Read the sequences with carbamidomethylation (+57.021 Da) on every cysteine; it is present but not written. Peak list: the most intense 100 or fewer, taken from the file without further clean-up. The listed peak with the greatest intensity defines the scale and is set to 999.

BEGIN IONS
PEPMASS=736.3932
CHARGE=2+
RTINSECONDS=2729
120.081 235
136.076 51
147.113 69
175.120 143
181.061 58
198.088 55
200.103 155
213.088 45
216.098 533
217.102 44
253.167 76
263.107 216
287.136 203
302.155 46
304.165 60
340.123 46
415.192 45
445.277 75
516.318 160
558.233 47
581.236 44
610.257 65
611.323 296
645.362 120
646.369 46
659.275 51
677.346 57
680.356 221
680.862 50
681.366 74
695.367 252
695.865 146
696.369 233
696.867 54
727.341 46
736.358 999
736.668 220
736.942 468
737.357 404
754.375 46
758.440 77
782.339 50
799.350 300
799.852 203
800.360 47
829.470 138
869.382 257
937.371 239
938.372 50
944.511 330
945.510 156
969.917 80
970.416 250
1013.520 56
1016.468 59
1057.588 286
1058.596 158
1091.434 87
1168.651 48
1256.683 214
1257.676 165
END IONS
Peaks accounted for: 147.113 y1, 445.277 y5, 516.318 y6, 645.362 y7, 758.440 y8, 829.470 y9, 944.511 y10, 1057.588 y11, 1256.683 y13, 216.098 b2, 287.136 b3, 415.192 b4, 198.088 b2-H2O, 200.103 int AGA, 217.102 b2 iso1, 646.369 y7 iso1, 945.510 y10 iso1, 1058.596 y11 iso1, 1257.676 y13 iso1
Putative peptide: SQAQLDALEAGAAVK
Probability correct: 99%
Mods: none
Precursor error: +2.7 ppm
Intensity explained: 32%
Backbone bonds with an ion: 10 of 14
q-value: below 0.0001
From protein: Saccharopine dehydrogenase family protein (BruAb2_0593, Q578C8)
Taxon: Brucella abortus

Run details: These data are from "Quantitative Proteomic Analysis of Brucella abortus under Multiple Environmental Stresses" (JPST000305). Species: Brucella abortus. Sample conditions: strain: 104-M; material: cells. Cleavage enzyme: trypsin. Instrument of acquisition: Q Exactive.